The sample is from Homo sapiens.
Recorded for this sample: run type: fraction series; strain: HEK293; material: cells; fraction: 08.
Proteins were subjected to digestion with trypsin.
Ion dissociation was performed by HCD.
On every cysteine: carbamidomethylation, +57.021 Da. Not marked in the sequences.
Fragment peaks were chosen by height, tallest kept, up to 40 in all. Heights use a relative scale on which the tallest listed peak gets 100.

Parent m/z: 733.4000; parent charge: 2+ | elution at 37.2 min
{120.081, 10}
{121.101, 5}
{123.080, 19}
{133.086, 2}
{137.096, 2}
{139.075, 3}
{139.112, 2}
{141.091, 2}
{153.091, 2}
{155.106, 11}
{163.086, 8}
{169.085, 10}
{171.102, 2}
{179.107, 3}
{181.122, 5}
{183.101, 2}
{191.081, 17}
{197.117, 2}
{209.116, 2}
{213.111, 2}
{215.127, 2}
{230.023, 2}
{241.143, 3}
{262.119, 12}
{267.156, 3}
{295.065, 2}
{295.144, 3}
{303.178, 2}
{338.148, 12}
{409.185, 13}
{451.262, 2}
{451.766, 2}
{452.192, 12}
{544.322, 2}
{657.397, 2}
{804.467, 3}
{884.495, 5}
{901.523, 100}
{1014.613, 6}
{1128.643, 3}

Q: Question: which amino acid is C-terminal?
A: Arginine, R.

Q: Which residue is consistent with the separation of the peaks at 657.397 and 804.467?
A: It works out to 147.070, which fits phenylalanine (F) (residue mass 147.068).

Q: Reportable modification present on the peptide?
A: Yes. On the peptide: carbamylation on the N-terminus.

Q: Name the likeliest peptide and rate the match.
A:
  [Carbamyl]-FFNIPFLQLQR: 0.99

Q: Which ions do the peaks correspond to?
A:
901.52: y7+
191.08: b1+
262.12: internal-FN
338.15: b2+
452.19: b3+
120.08: immonium F
163.09: a1+
1014.61: y8+
884.50: y7-NH3+
804.47: y6+
1128.64: y9+
451.77: y7++ M+1
544.32: y4+
451.26: y7++
303.18: y2+
657.40: y5+

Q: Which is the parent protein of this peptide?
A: Rab-like protein 6 (RABL6, Q3YEC7), residues 226 to 236.

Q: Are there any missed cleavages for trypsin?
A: Zero missed sites.

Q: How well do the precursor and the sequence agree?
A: The calculated m/z comes out at 733.4012, for an error of -1.6 ppm.

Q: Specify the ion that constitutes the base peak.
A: The ion observed at m/z 901.523 is y7+. It represents the last 7 residues (PFLQLQR), charge 1+.